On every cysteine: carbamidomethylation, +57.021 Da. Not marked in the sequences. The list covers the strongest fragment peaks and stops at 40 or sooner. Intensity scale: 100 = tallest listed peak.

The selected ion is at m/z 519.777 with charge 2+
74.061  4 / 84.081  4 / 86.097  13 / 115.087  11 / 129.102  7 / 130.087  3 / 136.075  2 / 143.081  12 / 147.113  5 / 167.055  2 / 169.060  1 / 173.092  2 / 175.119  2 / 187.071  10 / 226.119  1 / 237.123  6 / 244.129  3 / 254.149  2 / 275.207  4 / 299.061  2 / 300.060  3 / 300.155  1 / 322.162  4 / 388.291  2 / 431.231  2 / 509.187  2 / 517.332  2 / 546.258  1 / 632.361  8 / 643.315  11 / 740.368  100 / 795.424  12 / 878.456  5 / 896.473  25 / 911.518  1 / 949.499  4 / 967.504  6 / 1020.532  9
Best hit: AATYDEIKK
Certainty: very strong, 99%
Mods: none; Formula: C46H75N11O16; Theoretical neutral mass: 1037.5393 Da; Matched intensity: 47%; Cleavages seen: 8 of 8; Observed mass: 1037.539 Da; Residues the ladder does not order: none
Assignments: 147.113 y1, 275.207 y2, 388.291 y3, 517.332 y4, 632.361 y5, 795.424 y6, 896.473 y7, 967.504 y8, 143.081 b2, 244.129 b3, 129.102 y1-H2O, 130.087 y1-NH3, 878.456 y7-H2O, 949.499 y8-H2O, 226.119 b3-H2O, 115.087 a2, 173.092 int(AT), 509.187 int(TYDE), 74.061 immonium T, 84.081 immonium K-NH3, 86.097 immonium L/I, 136.075 immonium Y

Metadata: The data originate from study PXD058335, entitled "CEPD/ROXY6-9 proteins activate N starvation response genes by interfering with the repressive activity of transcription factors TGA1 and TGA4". Sample organism: Arabidopsis thaliana. Cleaved with trypsin. Acquired on Q Exactive HF. Note that fragments of known charge are reported as if singly charged.